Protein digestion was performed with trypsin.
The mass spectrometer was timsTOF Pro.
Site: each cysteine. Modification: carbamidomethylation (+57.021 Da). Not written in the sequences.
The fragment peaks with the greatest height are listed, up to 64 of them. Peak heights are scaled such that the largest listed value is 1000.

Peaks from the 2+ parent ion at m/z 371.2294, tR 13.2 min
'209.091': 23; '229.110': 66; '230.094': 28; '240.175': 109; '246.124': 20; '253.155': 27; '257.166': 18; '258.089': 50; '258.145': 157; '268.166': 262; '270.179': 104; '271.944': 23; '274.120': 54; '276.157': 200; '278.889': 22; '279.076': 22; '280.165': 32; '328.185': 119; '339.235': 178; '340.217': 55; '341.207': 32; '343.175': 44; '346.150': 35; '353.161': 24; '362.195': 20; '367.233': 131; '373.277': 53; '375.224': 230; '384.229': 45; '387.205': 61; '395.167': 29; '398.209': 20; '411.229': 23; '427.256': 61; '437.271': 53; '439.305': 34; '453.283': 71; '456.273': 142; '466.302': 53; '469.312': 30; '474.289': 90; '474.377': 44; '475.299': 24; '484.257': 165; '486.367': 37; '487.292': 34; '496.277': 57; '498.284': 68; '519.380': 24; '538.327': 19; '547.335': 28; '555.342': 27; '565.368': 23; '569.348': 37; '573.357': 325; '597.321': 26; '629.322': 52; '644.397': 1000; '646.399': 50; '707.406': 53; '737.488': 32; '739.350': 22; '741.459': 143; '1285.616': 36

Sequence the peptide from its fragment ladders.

The precursor sits at m/z 371.2294 with charge 2+, so the neutral mass is 740.444 Da.

y ladder, read from the C-terminal end, beginning with water plus a proton (19.018):
y2 276.157: +257.139 = possibly E + K, or R + T (order not shown)
y3 375.224: +99.067 = V
y4 474.289: +99.065 = V
y5 573.357: +99.068 = V
y6 644.397: +71.040 = A
Step from the last y ion to MH+: 97.05 = P

The b ions, taken from the N-terminus, build up from a proton (1.007):
b ion 268.166: +267.159 = unidentified residues
b ion 367.233: +99.067 = V
b ion 466.302: +99.069 = V
Last b ion to whole peptide (MH+, less water): 257.14 = possibly E + K, or R + T (order not shown)

That gives PAVVV<gap 257.139>; these steps do not settle the rest.

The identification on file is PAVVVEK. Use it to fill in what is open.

- EK: calculated 257.138, observed 257.139
Total: 740.443 Da calculated, 740.444 Da from the precursor.

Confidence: 0.98
Peak labels: 276.16 (y2+) | 375.22 (y3+) | 474.29 (y4+) | 573.36 (y5+) | 644.40 (y6+) | 268.17 (b3+) | 367.23 (b4+) | 466.30 (b5+) | 258.15 (y2-H2O+) | 555.34 (y5-H2O+) | 270.18 (internal-AVV) | 328.19 (internal-VVE) | 427.26 (internal-VVVE)